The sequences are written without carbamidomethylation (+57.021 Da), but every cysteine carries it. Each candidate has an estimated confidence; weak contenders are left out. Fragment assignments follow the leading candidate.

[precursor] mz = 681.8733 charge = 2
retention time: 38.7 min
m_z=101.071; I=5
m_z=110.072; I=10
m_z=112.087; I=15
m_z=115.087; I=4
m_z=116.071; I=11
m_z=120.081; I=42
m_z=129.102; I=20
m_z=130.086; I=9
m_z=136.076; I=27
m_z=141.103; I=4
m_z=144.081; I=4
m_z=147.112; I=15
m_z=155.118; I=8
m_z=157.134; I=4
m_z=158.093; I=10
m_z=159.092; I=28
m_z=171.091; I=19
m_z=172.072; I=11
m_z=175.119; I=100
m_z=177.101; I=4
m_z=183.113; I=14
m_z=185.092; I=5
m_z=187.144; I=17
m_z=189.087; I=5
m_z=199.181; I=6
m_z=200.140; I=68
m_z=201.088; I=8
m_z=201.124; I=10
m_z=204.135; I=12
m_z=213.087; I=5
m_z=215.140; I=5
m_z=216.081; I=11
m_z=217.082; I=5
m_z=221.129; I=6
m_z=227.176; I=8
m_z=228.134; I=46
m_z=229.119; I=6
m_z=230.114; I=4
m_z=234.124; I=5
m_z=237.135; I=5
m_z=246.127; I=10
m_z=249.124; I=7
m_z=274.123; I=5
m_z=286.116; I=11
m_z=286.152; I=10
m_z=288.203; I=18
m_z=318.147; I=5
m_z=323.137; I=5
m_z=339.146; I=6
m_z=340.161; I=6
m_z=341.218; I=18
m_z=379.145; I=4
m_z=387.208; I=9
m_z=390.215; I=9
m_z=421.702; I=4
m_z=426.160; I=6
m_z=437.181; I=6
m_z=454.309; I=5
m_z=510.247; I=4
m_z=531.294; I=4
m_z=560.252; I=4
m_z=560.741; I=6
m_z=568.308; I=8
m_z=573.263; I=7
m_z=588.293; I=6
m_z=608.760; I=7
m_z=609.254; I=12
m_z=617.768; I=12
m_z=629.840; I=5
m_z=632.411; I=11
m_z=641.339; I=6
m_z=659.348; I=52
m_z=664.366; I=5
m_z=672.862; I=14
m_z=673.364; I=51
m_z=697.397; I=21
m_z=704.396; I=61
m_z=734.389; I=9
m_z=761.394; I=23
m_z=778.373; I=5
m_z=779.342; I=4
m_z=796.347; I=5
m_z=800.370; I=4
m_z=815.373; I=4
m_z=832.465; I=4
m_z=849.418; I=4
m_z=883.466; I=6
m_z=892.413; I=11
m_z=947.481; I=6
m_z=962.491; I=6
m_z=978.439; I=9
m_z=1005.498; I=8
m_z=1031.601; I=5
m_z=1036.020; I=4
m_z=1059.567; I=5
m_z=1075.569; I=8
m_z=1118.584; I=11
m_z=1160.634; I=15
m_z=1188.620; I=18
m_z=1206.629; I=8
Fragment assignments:
* 175.12 = y1 +R
* 531.29 = y4 +VQE
* 659.35 = y5 +Q
* 796.35 = y6 +D[Cation:Na]
* 568.31 = y9^2 +LIL
* 228.13 = b2 +NI
* 341.22 = b3 +L
* 454.31 = b4 +I
* 704.40 = b6 +LD[Cation:Na]
* 832.47 = b7 +Q
* 1059.57 = b9 +VQ
* 1188.62 = b10 +E
* 158.09 = y1-17
* 286.15 = y2-18
* 641.34 = y5-18
* 779.34 = y6-17
* 892.41 = y7-17
* 1005.50 = y8-17
* 1118.58 = y9-17
* 200.14 = a2
* 1160.63 = a10
* 672.86 = precursor-18^2
* 673.36 = precursor-17^2
* 199.18 = internal IL-28
* 227.18 = internal IL
* 101.07 = Imm-Q
* 112.09 = Imm-R-17
Candidate sequences:
1. NILILDQVQER + a sodium ion in place of a proton (+21.982 Da) (site open): high, 90%
Neutral mass: 1361.732 Da

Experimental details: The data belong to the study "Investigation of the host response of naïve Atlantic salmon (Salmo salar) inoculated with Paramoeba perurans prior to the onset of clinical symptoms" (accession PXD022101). Sample origin: Salmo salar. Sample conditions: material: blood serum. The proteins were cleaved with trypsin. Which instrument and fragmentation? Q Exactive and HCD.